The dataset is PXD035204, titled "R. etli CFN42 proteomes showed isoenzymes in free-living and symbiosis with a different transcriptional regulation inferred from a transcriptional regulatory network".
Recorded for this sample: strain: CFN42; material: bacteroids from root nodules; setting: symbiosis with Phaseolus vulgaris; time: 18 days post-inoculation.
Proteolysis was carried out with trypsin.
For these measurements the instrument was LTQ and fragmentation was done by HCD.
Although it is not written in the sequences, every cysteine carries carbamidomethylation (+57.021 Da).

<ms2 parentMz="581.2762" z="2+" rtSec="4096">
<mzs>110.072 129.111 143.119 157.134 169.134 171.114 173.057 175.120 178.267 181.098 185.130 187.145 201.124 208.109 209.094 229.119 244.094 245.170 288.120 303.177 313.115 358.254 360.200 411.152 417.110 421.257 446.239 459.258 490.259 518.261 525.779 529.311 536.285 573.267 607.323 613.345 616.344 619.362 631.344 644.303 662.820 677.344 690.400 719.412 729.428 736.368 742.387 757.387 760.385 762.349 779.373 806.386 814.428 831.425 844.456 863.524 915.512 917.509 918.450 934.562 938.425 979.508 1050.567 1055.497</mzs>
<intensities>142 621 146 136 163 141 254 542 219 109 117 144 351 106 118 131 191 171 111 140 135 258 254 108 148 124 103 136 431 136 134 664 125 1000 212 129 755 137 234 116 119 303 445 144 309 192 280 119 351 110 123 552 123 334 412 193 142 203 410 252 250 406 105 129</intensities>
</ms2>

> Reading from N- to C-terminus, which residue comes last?
R, that is, arginine.

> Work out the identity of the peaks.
{"b2": 173.057, "y1": 175.120, "b3": 244.094, "b4-18": 313.115, "y4": 518.261, "y5": 631.344, "y6": 760.385, "y7": 831.425, "y8": 918.450}

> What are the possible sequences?
DGASAELDEVR [99%]
Apparently also in the isolation window: QPSDEADVFR [z=2] - y3 421.257, y4 536.285, y5 607.323, y6 736.368, y8 938.425